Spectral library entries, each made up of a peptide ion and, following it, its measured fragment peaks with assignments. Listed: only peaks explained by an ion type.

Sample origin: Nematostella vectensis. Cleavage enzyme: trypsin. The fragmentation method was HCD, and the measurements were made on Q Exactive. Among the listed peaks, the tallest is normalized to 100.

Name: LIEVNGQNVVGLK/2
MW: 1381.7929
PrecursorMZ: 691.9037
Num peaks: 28
102.055 5 imm(E)
129.102 11 y1-H2O
130.086 6 y1-NH3
147.113 15 y1
199.180 100 a2
201.123 12 int(EV-CO)
211.107 5 int(EV-H2O)
214.118 3 int(VN)
215.139 3 int(IE-CO)
227.175 60 b2
229.118 5 int(EV)
243.134 11 int(IE)
260.197 3 y2
317.218 23 y3
342.203 3 int(IEV)
356.218 31 b3
399.199 3 int(VNGQ)
416.286 17 y4
515.354 5 y5
629.398 9 y6
757.458 3 y7
814.477 20 y8
911.490 4 y9-NH3
928.520 34 y9
1027.588 20 y10
1138.620 4 y11-H2O
1139.617 5 y11-H2O iso1
1156.632 26 y11
Conf.: secure, 99%